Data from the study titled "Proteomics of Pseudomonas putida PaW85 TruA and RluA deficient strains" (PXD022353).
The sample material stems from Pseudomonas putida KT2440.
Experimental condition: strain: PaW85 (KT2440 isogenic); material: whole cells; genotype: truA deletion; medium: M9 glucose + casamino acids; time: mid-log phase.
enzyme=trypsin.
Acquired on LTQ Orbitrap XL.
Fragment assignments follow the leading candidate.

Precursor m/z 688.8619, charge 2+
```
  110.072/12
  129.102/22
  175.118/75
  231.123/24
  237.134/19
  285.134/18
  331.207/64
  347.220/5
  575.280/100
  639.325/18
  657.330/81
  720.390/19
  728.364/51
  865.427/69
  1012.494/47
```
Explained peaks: 175.118 (y1), 331.207 (y3), 657.330 (y7), 728.364 (y8), 865.427 (y9), 1012.494 (y10), 575.280 (y11(2+)), 639.325 (y12(2+)), 720.390 (b6), 347.220 (b3-H2O), 285.134 (int HF), 110.072 (imm(H))
Likeliest peptide: VKHFHAPGGN(+0.98)GVR, probability 0.98
Modified residues: deamidation on N10; Molecular formula: C61H93N21O16; Calculated mass: 1375.7109 Da; Precursor mass error: -1.2 ppm; Bonds covered: 8 of 12; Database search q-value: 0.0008; Protein: Biotin carboxylase (accC, Q88QD6); Protein's organism: Pseudomonas putida